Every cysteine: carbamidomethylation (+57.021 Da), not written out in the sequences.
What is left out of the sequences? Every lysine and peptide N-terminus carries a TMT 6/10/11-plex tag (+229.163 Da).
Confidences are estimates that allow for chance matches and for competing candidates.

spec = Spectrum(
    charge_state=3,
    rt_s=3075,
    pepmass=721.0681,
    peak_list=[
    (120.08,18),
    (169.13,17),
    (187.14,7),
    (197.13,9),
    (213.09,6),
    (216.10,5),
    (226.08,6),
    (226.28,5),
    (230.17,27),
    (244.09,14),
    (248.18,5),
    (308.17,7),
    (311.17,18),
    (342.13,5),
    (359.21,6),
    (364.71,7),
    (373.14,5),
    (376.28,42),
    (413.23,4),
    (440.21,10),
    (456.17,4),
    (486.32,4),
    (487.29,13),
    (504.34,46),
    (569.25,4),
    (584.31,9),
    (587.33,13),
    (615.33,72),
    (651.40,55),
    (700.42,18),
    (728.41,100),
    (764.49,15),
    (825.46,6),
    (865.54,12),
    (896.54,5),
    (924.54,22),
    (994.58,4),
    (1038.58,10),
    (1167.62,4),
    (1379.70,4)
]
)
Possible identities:
  EQQLPVNEETLFQK	very strong, 99%
Modifications: only the fixed ones | Mass error: -0.4 ppm | Matched intensity: 89% | Bonds covered: 12 of 13 | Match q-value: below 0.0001 | From protein: Pogo transposable element with ZNF domain (POGZ, Q7Z3K3) | Precursor neutral mass: 2160.182 Da | Order taken from the database: none
Explained peaks: {"120.08": "imm. F", "169.13": "internal PV-CO", "197.13": "internal PV", "216.10": "internal NE-CO", "226.08": "internal NE-H2O", "230.17": "cleaved tag", "244.09": "internal NE", "311.17": "internal PVN", "359.21": "b1", "373.14": "internal NEE", "376.28": "y1", "440.21": "internal PVNE", "486.32": "y2-H2O", "504.34": "y2", "569.25": "internal PVNEE", "587.33": "a3", "615.33": "b3", "651.40": "y3", "700.42": "a4", "728.41": "b4", "764.49": "y4", "825.46": "b5", "865.54": "y5", "896.54": "a6", "924.54": "b6", "994.58": "y6", "1038.58": "b7", "1167.62": "b8", "1379.70": "b10-H2O"}

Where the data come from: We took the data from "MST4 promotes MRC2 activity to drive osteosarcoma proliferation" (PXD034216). The sample originates from Homo sapiens. Sample details: strain: SaOS-2; material: osteosarcoma cells; tmt mix: MST4 overexpression and empty vector control, three replicates each. The protein sample was treated with trypsin for digestion. Acquisition details: instrument Orbitrap Fusion, fragmentation HCD.